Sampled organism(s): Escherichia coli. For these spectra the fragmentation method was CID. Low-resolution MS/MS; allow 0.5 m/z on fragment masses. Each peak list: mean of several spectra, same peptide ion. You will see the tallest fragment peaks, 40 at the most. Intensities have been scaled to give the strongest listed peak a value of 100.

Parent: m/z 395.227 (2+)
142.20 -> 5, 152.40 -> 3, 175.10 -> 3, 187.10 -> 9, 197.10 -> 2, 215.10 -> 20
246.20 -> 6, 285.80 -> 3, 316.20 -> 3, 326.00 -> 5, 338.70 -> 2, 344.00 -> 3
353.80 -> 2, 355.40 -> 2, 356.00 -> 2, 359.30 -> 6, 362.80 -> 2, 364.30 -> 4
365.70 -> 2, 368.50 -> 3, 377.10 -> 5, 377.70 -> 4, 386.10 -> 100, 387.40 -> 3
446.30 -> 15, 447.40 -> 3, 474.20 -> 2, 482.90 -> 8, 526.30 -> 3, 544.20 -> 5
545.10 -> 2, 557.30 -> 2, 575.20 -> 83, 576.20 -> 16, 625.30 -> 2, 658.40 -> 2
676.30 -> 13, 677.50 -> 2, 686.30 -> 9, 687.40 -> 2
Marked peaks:
ion	m/z
y1 +R	175.10
y2 +A	246.20
y3 +L	359.30
y4 +S	446.30
y5 +E	575.20
y6 +T	676.30
y6(2+)	338.70
b2 +LT	215.10
b3 +E	344.00
b5 +SL	544.20
y5-H2O	557.30
y6-H2O	658.40
b2-H2O	197.10
b3-H2O	326.00
b5-H2O	526.30
a2	187.10
a3	316.20
precursor-H2O(2+)	386.10
y4 13C	447.40
b5 13C	545.10
y5 13C	576.20
Putative IDs:
1. LTESLAR (prob. 0.99)
Chemical formula: C33H60N10O12